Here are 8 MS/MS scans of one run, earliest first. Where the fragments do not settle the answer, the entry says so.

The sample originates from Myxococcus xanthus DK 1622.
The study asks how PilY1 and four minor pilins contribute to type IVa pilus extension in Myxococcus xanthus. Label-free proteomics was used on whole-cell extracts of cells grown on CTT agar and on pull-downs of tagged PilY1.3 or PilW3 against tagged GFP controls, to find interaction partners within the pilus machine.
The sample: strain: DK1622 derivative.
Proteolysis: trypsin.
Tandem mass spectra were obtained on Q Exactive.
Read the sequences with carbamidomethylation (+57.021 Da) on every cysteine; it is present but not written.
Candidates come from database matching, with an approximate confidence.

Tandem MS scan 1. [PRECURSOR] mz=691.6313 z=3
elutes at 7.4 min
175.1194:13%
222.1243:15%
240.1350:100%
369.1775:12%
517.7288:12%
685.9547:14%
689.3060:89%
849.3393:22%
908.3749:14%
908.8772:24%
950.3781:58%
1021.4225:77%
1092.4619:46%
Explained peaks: 175.1194 [y1], 240.1350 [b2-H2O], 369.1775 [b3-H2O], 517.7288 [b9-H2O++], 685.9547 [precursor-NH3+++], 689.3060 [y5], 849.3393 [y6], 908.3749 [y15++], 908.8772 [y15++ isotope], 950.3781 [y7], 1021.4225 [y8], 1092.4619 [y9]
Possible sequences:
#1 EKEEAEQHAATCPECQR (confidence 0.90)
PTMs: only the fixed ones
Protein match: Zinc-finger domain-containing protein (MXAN_1660, Q1DBR1)

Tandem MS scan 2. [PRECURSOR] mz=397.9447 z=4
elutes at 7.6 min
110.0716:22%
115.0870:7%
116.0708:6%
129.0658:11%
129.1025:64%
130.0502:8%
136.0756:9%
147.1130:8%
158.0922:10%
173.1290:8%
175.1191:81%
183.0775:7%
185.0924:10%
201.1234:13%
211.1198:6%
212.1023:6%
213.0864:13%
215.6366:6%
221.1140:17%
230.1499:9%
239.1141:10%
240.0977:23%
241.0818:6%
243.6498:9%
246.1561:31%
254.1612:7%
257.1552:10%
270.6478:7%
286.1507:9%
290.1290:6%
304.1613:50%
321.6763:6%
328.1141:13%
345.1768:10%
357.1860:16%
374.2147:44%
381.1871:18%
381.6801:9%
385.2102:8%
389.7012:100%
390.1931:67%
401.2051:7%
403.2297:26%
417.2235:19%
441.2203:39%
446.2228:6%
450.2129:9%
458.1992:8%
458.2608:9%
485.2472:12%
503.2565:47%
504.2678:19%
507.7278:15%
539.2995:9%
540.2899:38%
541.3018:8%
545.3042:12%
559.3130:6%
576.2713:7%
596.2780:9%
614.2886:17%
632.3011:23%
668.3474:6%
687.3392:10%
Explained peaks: 158.0922 [y1-NH3], 175.1191 [y1], 286.1507 [y2-H2O], 304.1613 [y2], 328.1141 [int. PDD], 401.2051 [int. ATVE], 403.2297 [y3], 450.2129 [b8++], 458.1992 [b4], 507.7278 [b9++], 687.3392 [b6]
Possible sequences:
#1 GRDETKPDDATVER (confidence 0.99)
PTMs: none
Protein match: Uncharacterized protein (MXAN_2205, Q1DA96)
Apparently also in the isolation window: TKDLTEEQAR [z=3] - 230.1499 [b2], 246.1561 [y2], 345.1768 [b3], 374.2147 [y3], 458.2608 [b4], 503.2565 [y4], 632.3011 [y5]

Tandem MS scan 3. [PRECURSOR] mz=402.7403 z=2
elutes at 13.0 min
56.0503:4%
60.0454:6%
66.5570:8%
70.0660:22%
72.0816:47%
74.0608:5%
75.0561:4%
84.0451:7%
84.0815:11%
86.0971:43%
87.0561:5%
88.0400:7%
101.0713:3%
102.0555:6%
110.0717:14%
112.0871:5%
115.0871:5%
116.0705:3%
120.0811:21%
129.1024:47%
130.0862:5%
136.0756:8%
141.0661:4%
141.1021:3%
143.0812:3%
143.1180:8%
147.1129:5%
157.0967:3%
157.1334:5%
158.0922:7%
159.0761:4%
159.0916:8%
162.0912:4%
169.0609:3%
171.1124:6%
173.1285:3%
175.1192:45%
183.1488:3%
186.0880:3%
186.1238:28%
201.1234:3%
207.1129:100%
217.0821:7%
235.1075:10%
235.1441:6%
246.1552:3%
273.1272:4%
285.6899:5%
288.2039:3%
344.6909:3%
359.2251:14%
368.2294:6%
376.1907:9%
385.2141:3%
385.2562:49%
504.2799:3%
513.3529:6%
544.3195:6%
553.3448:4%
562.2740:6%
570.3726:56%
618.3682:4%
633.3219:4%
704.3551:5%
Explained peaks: 60.0454 [a1], 70.0660 [Imm-P], 84.0815 [Imm-K-NH3], 86.0971 [Imm-L/I], 112.0871 [Imm-R-NH3], 120.0811 [Imm-F], 158.0922 [y1-NH3], 175.1192 [y1], 186.1238 [int. GK], 207.1129 [a2], 235.1075 [b2], 285.6899 [y5++], 288.2039 [y2], 359.2251 [y6++], 368.2294 [y3-NH3], 385.2562 [y3], 513.3529 [y4], 553.3448 [y5-NH3], 570.3726 [y5]
Possible sequences:
#1 SFGKPIR (confidence 0.99)
PTMs: none
Protein match: Cyclohexane-1-carbonyl-CoA dehydrogenase (MXAN_3797, Q1D5U4)

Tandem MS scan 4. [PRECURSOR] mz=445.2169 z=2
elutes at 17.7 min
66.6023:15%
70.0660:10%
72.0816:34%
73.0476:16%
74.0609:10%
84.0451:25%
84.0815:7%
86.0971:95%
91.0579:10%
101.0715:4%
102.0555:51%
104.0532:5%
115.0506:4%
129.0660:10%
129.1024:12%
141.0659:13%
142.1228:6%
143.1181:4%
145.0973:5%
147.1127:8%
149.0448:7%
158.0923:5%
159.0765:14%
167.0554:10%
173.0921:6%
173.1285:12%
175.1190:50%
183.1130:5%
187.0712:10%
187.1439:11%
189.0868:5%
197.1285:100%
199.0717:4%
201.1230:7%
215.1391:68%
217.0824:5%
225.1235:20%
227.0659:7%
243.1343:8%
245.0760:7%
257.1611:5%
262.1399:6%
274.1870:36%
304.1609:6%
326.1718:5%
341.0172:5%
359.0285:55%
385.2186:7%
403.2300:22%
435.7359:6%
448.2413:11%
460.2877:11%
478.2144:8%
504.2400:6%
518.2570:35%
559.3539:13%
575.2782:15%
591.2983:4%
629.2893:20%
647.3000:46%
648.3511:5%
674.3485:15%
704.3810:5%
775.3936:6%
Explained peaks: 72.0816 [Imm-V], 84.0451 [Imm-E-H2O], 86.0971 [Imm-L/I], 102.0555 [a1], 158.0923 [y1-NH3], 175.1190 [y1], 215.1391 [a2], 217.0824 [int. ED-CO], 225.1235 [b2-H2O], 227.0659 [int. ED-H2O], 243.1343 [b2], 245.0760 [int. ED], 257.1611 [y2-NH3], 274.1870 [y2], 385.2186 [y3-H2O], 403.2300 [y3], 518.2570 [y4], 629.2893 [y5-H2O], 647.3000 [y5]
Possible sequences:
#1 ELEDEVR (confidence 0.99)
PTMs: none
Protein match: HAD superfamily (Subfamily IG) hydrolase, 5'-nucleotidase (MXAN_7091, Q1CWL9)

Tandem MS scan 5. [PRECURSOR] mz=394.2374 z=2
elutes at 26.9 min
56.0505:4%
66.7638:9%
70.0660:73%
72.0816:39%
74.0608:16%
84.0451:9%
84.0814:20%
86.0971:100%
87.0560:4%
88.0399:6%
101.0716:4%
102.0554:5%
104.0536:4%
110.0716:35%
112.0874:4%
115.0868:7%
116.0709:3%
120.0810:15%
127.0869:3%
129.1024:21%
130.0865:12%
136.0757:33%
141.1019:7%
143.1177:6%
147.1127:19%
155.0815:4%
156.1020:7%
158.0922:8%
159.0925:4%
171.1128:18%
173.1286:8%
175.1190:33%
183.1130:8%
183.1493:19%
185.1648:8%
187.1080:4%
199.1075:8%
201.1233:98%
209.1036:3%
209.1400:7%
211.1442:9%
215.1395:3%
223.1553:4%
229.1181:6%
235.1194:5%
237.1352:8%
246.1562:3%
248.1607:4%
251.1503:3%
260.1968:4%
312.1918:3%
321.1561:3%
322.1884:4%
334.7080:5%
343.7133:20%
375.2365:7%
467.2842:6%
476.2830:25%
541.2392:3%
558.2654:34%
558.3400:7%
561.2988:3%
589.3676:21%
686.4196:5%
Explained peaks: 70.0660 [Imm-P], 74.0608 [a1], 86.0971 [Imm-L/I], 112.0874 [Imm-R-NH3], 158.0922 [y1-NH3], 171.1128 [a2], 175.1190 [y1], 199.1075 [b2], 312.1918 [b3], 334.7080 [y6-H2O++], 343.7133 [y6++], 375.2365 [y3], 476.2830 [y4], 589.3676 [y5], 686.4196 [y6]
Possible sequences:
#1 TPLTSLR (confidence 0.65)
#2 TPLTSIR (confidence 0.30)
These differ only by I and L, which have the same mass.

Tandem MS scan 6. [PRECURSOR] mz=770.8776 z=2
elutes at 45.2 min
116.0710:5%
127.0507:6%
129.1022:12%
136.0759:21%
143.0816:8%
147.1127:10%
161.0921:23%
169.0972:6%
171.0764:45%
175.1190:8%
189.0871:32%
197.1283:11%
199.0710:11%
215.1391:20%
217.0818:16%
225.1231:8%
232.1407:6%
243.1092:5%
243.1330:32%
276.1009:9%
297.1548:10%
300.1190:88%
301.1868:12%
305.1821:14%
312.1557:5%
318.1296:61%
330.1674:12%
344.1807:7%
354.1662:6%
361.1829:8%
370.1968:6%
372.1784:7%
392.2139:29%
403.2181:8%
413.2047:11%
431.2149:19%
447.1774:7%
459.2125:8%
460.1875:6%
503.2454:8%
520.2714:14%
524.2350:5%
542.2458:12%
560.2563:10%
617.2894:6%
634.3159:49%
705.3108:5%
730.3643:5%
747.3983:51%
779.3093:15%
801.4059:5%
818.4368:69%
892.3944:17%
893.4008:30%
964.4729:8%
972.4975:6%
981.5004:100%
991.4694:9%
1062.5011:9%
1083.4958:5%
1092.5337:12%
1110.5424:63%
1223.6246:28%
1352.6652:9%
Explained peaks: 129.1022 [y1-H2O], 136.0759 [Imm-Y], 147.1127 [y1], 161.0921 [a2], 171.0764 [b2-H2O], 189.0871 [b2], 199.0710 [int. SE-H2O], 215.1391 [int. EL-CO], 217.0818 [int. SE], 225.1231 [int. EL-H2O], 243.1092 [int. NQ], 243.1330 [int. EL], 300.1190 [b3-H2O], 305.1821 [y3], 312.1557 [int. SEL-H2O], 318.1296 [b3], 330.1674 [int. SEL], 354.1662 [int. ELE-H2O], 372.1784 [int. ELE], 392.2139 [y4], 403.2181 [a4], 413.2047 [b4-H2O], 431.2149 [b4], 503.2454 [y5-NH3], 520.2714 [y5], 542.2458 [b5-H2O], 560.2563 [b5], 617.2894 [y6-NH3], 634.3159 [y6], 705.3108 [b6-H2O], 747.3983 [y7], 801.4059 [y8-NH3], 818.4368 [y8], 964.4729 [y9-NH3], 981.5004 [y9], 1092.5337 [y10-H2O], 1110.5424 [y10], 1223.6246 [y11], 1352.6652 [y12]
Possible sequences:
#1 TSELEYALNQSGTK (confidence 0.99)
PTMs: none
Protein match: AMP-binding enzyme (MXAN_1573, Q1DBZ8)

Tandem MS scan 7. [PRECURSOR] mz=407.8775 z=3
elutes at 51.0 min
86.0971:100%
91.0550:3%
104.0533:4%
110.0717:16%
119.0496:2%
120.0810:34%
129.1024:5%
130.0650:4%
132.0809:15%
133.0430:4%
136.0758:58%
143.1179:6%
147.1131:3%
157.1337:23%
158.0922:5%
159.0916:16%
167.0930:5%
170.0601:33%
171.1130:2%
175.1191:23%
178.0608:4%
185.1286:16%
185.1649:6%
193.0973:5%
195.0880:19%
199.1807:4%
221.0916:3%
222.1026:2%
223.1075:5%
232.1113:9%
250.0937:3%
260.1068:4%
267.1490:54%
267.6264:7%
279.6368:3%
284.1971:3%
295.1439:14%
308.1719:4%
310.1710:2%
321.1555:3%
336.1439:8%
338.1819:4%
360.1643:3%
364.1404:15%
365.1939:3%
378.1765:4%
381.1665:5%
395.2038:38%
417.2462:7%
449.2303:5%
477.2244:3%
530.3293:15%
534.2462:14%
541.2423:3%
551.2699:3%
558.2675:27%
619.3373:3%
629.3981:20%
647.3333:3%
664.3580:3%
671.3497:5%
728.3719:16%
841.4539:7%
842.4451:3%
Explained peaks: 86.0971 [Imm-L/I], 110.0717 [Imm-H], 136.0758 [Imm-Y], 143.1179 [int. IG-CO], 158.0922 [y1-NH3], 159.0916 [Imm-W], 167.0930 [int. GH-CO], 171.1130 [int. IG], 175.1191 [y1], 193.0973 [int. YG-CO], 195.0880 [int. GH], 221.0916 [int. YG], 279.6368 [y4++], 284.1971 [int. IGL], 308.1719 [int. GHI], 321.1555 [y2-NH3], 338.1819 [y2], 365.1939 [int. GHIG], 378.1765 [y3-NH3], 381.1665 [b3], 395.2038 [y3], 541.2423 [y4-NH3], 551.2699 [b5], 558.2675 [y4], 664.3580 [b6], 671.3497 [y5], 728.3719 [y6], 841.4539 [y7]
Possible sequences:
#1 WGHIGLYGYR (confidence 0.99)
PTMs: none
Protein match: 3-deoxy-manno-octulosonate cytidylyltransferase (kdsB, Q1DDB3)

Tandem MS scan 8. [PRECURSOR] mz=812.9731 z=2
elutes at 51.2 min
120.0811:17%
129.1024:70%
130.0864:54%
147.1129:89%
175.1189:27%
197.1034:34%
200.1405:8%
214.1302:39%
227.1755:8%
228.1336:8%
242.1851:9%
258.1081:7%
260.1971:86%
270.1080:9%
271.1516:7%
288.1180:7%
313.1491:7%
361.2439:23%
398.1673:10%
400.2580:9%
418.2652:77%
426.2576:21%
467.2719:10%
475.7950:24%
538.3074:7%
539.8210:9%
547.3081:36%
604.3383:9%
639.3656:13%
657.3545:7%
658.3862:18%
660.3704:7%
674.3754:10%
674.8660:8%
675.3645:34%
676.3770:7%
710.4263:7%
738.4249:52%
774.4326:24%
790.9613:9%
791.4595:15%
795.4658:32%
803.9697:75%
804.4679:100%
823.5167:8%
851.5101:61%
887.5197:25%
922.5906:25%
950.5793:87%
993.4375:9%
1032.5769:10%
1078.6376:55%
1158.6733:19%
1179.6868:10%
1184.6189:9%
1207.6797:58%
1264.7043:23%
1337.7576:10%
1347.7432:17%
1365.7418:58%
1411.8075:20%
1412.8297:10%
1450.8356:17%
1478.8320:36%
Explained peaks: 129.1024 [y1-H2O], 130.0864 [y1-NH3], 147.1129 [y1], 197.1034 [b2-NH3], 200.1405 [int. VQ-CO], 214.1302 [b2], 228.1336 [int. VQ], 242.1851 [y2-H2O], 258.1081 [int. QE], 260.1971 [y2], 270.1080 [int. EGT-H2O], 271.1516 [b3], 288.1180 [int. EGT], 361.2439 [y3], 400.2580 [y4-H2O], 418.2652 [y4], 426.2576 [b9++], 467.2719 [b5], 475.7950 [b10++], 538.3074 [b6], 539.8210 [b11++], 547.3081 [y5], 604.3383 [b12++], 657.3545 [y6-H2O], 674.3754 [b14-H2O++], 674.8660 [b14-NH3++], 675.3645 [y6], 710.4263 [a8], 738.4249 [b8], 774.4326 [y7], 803.9697 [precursor-H2O++], 804.4679 [precursor-H2O++ isotope], 823.5167 [a9], 851.5101 [b9], 887.5197 [y8], 950.5793 [b10], 1078.6376 [b11], 1158.6733 [y11], 1179.6868 [a12], 1207.6797 [b12], 1264.7043 [b13], 1337.7576 [y13-NH3], 1347.7432 [b14-H2O], 1365.7418 [b14], 1411.8075 [y14], 1450.8356 [a15], 1478.8320 [b15]
Possible sequences:
#1 GRGPVATVLVQEGTLK (confidence 0.99)
PTMs: none
Protein match: Translation initiation factor IF-2 (infB, Q1DAM6)